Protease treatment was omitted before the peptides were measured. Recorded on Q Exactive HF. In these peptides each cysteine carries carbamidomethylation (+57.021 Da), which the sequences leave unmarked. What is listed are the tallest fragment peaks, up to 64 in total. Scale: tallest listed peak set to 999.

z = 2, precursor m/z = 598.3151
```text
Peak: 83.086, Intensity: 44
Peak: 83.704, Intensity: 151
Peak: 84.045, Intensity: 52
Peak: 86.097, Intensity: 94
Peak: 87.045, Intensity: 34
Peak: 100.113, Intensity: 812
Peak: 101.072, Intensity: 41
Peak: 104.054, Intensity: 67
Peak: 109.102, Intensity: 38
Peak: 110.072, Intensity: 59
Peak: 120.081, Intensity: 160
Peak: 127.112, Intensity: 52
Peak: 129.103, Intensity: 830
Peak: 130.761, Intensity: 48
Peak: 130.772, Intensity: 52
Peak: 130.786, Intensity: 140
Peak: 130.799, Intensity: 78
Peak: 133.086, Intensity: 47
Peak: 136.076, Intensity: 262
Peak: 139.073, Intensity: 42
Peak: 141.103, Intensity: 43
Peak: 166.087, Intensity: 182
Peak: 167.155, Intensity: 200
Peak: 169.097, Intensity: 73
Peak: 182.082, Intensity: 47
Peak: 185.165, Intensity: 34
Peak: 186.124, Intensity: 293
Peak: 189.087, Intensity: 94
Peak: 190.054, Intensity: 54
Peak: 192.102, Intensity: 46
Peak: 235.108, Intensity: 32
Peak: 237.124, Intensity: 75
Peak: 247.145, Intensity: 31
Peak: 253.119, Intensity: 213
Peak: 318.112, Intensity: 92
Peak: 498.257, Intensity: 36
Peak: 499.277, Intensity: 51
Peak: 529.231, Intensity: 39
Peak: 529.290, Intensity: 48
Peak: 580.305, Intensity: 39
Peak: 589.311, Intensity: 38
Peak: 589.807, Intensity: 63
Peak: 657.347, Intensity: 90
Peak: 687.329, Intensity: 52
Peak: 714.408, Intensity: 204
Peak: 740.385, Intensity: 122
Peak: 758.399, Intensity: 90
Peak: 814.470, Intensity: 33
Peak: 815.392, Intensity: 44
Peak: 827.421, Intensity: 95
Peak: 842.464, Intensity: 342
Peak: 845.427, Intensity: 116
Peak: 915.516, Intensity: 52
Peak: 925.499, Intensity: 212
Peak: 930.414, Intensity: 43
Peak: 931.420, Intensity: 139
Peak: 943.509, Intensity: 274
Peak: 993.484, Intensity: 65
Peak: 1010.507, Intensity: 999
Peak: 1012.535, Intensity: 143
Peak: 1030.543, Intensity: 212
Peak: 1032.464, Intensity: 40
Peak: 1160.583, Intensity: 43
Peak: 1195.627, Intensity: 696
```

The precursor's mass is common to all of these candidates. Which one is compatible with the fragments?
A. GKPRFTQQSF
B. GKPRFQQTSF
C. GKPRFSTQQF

Option B: GKPRFQQTSF.

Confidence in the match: near certain
Assignments:
| m/z | ion |
|---|---|
| 166.087 | y(1) |
| 253.119 | y(2) |
| 1010.507 | y(8) |
| 186.124 | b(2) |
| 714.408 | b(6) |
| 842.464 | b(7) |
| 943.509 | b(8) |
| 1030.543 | b(9) |
| 235.108 | y(2)-H2O |
| 993.484 | y(8)-NH3 |
| 169.097 | b(2)-NH3 |
| 925.499 | b(8)-H2O |
| 1012.535 | b(9)-H2O |
| 814.470 | a(7) |
| 915.516 | a(8) |
| 589.311 | precursor-H2O++ |
| 589.807 | precursor-NH3++ |
| 1195.627 | precursor |
| 529.290 | PRFQ internal |
| 657.347 | PRFQQ internal |
| 758.399 | PRFQQT internal |
| 84.045 | Q-NH3 immonium |
| 101.072 | Q immonium |
| 120.081 | F immonium |